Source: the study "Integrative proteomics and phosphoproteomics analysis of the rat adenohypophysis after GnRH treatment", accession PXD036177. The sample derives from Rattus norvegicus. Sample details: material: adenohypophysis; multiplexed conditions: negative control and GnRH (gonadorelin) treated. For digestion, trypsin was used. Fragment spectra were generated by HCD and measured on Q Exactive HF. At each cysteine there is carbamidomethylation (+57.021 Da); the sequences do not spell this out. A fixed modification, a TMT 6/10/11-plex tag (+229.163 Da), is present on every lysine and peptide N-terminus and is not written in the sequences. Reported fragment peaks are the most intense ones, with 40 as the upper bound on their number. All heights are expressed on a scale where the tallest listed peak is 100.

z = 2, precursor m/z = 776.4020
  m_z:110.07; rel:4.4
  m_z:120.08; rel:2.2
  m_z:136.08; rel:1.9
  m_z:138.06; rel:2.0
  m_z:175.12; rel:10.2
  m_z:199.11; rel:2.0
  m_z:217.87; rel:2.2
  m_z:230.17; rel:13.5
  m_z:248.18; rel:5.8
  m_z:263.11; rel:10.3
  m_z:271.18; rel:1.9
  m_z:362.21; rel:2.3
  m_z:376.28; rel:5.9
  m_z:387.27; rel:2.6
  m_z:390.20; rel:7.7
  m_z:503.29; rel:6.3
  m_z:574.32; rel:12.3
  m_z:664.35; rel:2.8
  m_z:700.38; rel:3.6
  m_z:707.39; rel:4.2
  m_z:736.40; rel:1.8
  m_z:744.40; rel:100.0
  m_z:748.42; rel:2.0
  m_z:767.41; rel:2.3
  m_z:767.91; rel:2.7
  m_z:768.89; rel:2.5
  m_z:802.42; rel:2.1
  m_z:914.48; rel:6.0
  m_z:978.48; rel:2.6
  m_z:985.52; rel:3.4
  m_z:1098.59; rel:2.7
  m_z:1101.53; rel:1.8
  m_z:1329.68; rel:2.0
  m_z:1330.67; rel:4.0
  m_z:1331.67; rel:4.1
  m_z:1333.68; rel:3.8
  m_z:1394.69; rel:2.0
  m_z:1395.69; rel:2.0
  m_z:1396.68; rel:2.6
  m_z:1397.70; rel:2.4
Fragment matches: y1 (175.12), y3 (387.27), y8 (978.48), b1 (390.20), b2 (503.29), b3 (574.32), b5 (802.42), y2-NH3 (271.18), y8-CH4SO (914.48), y9-CH4SO (985.52), b8-CH4SO (1101.53), a1 (362.21), parent-CH4SO++ (744.40), cleaved tag (230.17)
Candidate peptides:
  CLAPMM[Oxidation]SEVIR (highly likely, 90%)
  CLAPM[Oxidation]MSEVIR (less likely, 10%)
Formula: C62[13C]4H115N16[15N]O19S3 | Theoretical neutral mass: 1550.7822 Da | Mass error: +4.7 ppm | Intensity explained: 67% | Backbone bonds with an ion: 6 of 10 | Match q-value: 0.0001 | Protein match: Trifunctional enzyme subunit alpha, mitochondrial (Hadha, Q64428) | Location: 550-560 | Species: Rattus norvegicus | Observed mass: 1550.789 Da | Order not shown by the fragments: P4-M5, M6-E8, V9-I10